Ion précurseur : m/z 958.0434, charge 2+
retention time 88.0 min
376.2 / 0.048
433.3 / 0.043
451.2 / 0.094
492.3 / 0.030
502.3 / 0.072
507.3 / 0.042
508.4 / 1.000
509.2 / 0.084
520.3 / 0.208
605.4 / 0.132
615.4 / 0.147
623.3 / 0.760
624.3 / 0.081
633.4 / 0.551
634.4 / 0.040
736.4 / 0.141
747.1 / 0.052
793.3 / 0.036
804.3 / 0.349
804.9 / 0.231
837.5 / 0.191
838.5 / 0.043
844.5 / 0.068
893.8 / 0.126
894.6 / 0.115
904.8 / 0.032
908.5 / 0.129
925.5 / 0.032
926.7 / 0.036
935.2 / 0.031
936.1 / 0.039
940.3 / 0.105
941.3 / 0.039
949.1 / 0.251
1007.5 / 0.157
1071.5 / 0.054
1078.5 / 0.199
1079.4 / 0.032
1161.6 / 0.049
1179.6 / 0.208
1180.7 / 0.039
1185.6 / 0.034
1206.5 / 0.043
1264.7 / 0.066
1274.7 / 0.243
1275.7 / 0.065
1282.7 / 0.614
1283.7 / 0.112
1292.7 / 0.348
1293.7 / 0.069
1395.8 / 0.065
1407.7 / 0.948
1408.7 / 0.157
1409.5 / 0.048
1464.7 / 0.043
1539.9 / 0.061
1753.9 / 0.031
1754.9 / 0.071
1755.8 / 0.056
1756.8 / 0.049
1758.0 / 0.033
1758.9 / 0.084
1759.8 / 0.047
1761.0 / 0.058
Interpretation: [TMTpro]-AGSLPNYATIN[Deamidated]GK[TMTpro]
Estimated probability: 99%
Mods: a TMTpro tag on the N-terminus, deamidation on N11 and a TMTpro tag on K13
Monoisotopic mass: 1914.0708 Da
Precursor error: +0.8 ppm
Matched intensity: 79%
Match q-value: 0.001
Measured neutral mass: 1914.072 Da
Fragment assignments:
376.2 / 0.048 [b1]
433.3 / 0.043 [unknown]
451.2 / 0.094 [y1]
492.3 / 0.030 [a3]
502.3 / 0.072 [b3-H2O]
507.3 / 0.042 [unknown]
508.4 / 1.000 [y2]
509.2 / 0.084 [y2 iso1]
520.3 / 0.208 [b3]
605.4 / 0.132 [a4 or y3-H2O]
615.4 / 0.147 [b4-H2O]
623.3 / 0.760 [y3]
624.3 / 0.081 [y3 iso1]
633.4 / 0.551 [b4]
634.4 / 0.040 [b4 iso1]
736.4 / 0.141 [y4]
747.1 / 0.052 [unknown]
793.3 / 0.036 [unknown]
804.3 / 0.349 [unknown]
804.9 / 0.231 [unknown]
837.5 / 0.191 [y5]
838.5 / 0.043 [y5 iso1]
844.5 / 0.068 [b6]
893.8 / 0.126 [unknown]
894.6 / 0.115 [unknown]
904.8 / 0.032 [unknown]
908.5 / 0.129 [y6]
925.5 / 0.032 [unknown]
926.7 / 0.036 [unknown]
935.2 / 0.031 [unknown]
936.1 / 0.039 [unknown]
940.3 / 0.105 [unknown]
941.3 / 0.039 [unknown]
949.1 / 0.251 [prec-H2O++]
1007.5 / 0.157 [b7]
1071.5 / 0.054 [y7]
1078.5 / 0.199 [b8]
1079.4 / 0.032 [b8 iso1]
1161.6 / 0.049 [b9-H2O]
1179.6 / 0.208 [b9]
1180.7 / 0.039 [b9 iso1]
1185.6 / 0.034 [y8]
1206.5 / 0.043 [unknown]
1264.7 / 0.066 [unknown]
1274.7 / 0.243 [b10-H2O]
1275.7 / 0.065 [unknown]
1282.7 / 0.614 [y9]
1283.7 / 0.112 [y9 iso1]
1292.7 / 0.348 [b10]
1293.7 / 0.069 [b10 iso1]
1395.8 / 0.065 [y10]
1407.7 / 0.948 [b11]
1408.7 / 0.157 [b11 iso1]
1409.5 / 0.048 [unknown]
1464.7 / 0.043 [unknown]
1539.9 / 0.061 [y12]
1753.9 / 0.031 [unknown]
1754.9 / 0.071 [unknown]
1755.8 / 0.056 [unknown]
1756.8 / 0.049 [unknown]
1758.0 / 0.033 [unknown]
1758.9 / 0.084 [unknown]
1759.8 / 0.047 [unknown]
1761.0 / 0.058 [unknown]

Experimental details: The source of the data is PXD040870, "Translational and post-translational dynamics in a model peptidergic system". Derived from Rattus norvegicus. Sample details: strain: Sprague Dawley; material: supraoptic nucleus (neuronal cell bodies); group: treatments mixed within TMT plex: control and 48 h water deprivation; fraction: 12. Proteins were subjected to digestion with trypsin. Mass spectrometer Orbitrap Fusion Lumos, fragmentation CID. Fragment tolerance: 0.5 m/z.